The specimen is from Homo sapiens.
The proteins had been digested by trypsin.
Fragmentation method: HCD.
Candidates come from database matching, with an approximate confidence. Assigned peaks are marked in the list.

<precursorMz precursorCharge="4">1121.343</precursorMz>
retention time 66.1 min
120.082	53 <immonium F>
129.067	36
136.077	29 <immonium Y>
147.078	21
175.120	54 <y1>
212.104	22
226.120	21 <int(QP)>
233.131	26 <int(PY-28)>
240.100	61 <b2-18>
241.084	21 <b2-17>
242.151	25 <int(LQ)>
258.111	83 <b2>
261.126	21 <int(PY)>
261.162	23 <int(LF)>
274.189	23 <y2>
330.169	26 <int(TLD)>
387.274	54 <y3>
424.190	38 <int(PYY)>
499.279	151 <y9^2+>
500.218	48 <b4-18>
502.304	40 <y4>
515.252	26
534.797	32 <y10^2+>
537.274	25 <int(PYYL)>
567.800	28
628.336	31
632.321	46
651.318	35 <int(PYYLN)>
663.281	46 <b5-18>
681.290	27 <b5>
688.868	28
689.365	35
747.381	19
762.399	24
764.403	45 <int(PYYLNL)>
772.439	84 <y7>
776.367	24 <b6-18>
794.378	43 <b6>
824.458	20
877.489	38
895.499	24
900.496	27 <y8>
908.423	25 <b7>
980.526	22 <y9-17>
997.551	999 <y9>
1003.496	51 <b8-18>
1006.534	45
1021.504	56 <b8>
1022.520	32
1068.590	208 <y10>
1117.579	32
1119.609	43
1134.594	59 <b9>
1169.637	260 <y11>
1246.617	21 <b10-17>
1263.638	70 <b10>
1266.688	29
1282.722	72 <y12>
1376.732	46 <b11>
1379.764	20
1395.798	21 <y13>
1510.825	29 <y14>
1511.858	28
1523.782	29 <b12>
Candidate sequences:
* EQPYYLNLIELFLQSSYQTEIGQTLDLLTAPQGNVDLVR [99%]
Elemental formula: C203H317N49O65
Backbone bonds with an ion: 21 of 38
Protein's organism: Homo sapiens